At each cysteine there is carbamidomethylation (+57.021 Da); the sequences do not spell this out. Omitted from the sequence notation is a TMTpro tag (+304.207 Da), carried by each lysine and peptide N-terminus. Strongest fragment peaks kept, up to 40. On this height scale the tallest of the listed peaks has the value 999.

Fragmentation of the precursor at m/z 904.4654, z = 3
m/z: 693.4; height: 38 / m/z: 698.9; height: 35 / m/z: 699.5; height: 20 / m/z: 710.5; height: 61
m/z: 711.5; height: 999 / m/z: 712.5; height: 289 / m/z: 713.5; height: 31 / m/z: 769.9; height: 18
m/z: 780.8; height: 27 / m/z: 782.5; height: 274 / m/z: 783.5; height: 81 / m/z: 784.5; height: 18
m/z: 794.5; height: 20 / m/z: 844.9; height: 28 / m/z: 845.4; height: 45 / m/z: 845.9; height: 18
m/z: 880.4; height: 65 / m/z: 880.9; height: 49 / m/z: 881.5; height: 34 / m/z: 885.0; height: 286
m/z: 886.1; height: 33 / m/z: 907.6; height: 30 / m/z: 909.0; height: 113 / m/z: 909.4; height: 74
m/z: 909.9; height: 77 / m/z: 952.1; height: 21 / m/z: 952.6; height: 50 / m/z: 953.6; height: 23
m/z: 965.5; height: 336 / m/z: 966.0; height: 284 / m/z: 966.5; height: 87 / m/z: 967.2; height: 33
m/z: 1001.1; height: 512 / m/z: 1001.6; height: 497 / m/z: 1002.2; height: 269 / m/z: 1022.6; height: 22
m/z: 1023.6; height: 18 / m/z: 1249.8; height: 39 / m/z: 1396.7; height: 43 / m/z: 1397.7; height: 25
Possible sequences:
#1 ADAMTLDGGLM[Oxidation]YEAGLAPYK (confidence 0.99)
Modifications: oxidation on M11; Elemental formula: C108[13C]14H193N23[15N]4O37S2; Calculated monoisotopic mass: 2710.3843 Da; Precursor mass error: -3.7 ppm; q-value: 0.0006
Labelled peaks: 711.5 y3 | 782.5 y4 | 952.6 y6 | 693.4 b4 | 794.5 b5 | 907.6 b6 | 1022.6 b7 | 1249.8 b10 | 1396.7 b11 | 698.9 b11²⁺ | 844.9 b13²⁺ | 880.4 b14²⁺ | 909.0 b15²⁺ | 965.5 b16²⁺ | 1001.1 b17²⁺ | 712.5 y3 13C | 783.5 y4 13C | 953.6 y6 13C | 1397.7 b11 13C

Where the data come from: Taxon: Macaca mulatta. Sample conditions: run type: fraction series; material: seminal fluid; mixed conditions: pre-THC, moderate THC, heavy THC and post-discontinuation samples plus pooled reference. The protease used was trypsin. Instrument used: Orbitrap Fusion. The fragment scans are low resolution (about ±0.5 m/z).